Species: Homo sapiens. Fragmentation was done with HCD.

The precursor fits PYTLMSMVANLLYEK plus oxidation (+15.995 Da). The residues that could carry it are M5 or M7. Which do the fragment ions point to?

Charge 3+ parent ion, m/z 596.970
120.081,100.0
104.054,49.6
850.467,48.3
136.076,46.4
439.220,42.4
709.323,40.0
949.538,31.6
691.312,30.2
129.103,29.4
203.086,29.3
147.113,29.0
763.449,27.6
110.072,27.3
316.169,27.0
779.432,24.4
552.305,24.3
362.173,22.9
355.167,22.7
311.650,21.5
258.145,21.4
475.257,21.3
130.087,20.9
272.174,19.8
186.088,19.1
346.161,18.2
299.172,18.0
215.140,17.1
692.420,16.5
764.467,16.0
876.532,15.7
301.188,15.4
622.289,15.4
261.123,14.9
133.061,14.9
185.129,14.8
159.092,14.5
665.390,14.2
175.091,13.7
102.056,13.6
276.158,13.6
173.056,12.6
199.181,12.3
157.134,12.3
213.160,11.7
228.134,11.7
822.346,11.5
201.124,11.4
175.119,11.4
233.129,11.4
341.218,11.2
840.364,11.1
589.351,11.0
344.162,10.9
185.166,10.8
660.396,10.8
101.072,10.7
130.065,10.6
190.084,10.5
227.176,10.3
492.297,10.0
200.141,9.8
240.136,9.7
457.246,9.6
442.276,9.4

There is a fit between b(5) at 622.289 and b(6) at 709.323 and M5, and none between b(5) at 622.289 and b(6) at 709.323 and M7. M5 carries the modification: PYTLM[+15.9949]SMVANLLYEK.

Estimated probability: 99%
Matched peaks: 102.056: E immonium, 104.054: M immonium, 129.103: y(1)-H2O, 130.087: y(1)-NH3, 136.076: Y immonium, 147.113: y(1), 186.088: int AN, 199.181: int LL-CO, 200.141: int NL-CO, 215.140: int TL, 227.176: int LL, 228.134: int NL, 233.129: a(2), 258.145: y(2)-H2O, 261.123: b(2), 276.158: y(2), 299.172: int ANL, 341.218: int NLL, 344.162: b(3)-H2O, 362.173: b(3), 439.220: y(3), 457.246: b(4)-H2O, 475.257: b(4), 552.305: y(4), 622.289: b(5), 665.390: y(5), 691.312: b(6)-H2O, 709.323: b(6), 779.432: y(6), 822.346: b(7)-H2O, 840.364: b(7), 850.467: y(7), 949.538: y(8)